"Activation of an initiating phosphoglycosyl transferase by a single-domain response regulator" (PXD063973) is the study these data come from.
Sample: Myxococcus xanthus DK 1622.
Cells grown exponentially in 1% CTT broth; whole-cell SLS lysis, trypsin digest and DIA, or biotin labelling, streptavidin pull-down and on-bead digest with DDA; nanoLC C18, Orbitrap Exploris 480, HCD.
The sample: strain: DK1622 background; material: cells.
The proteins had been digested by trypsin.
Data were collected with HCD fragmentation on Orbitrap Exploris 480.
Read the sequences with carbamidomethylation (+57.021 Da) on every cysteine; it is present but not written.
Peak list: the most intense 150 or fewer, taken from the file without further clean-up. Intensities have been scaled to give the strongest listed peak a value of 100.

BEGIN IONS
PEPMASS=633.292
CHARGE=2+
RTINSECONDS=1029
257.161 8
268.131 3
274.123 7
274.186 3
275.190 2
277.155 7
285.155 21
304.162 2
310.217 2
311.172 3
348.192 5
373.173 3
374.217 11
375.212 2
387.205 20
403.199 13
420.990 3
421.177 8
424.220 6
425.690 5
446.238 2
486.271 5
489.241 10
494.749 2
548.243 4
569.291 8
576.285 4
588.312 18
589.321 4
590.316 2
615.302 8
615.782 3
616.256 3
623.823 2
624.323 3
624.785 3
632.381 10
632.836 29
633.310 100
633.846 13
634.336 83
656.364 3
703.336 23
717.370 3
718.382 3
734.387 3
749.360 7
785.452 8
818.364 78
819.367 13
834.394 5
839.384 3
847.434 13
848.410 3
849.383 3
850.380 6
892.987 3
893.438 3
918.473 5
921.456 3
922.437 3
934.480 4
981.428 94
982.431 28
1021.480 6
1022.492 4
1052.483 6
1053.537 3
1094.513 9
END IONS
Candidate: GNIYDDVDQAR - firm
PTMs: none
Monoisotopic mass: 1264.5684 Da
Matched intensity: 41%
Protein's organism: Myxococcus xanthus
Cleavage: one end was not made by the enzyme
Identified fragments: a3 257.161 | b3-NH3 268.131 | IY internal 277.155 | b3 285.155 | y3 374.217 | y4 489.241 | y5 588.312 | y6 703.336 | y7 818.364 | y7 iso1 819.367 | y8 981.428 | y8 iso1 982.431 | y9 1094.513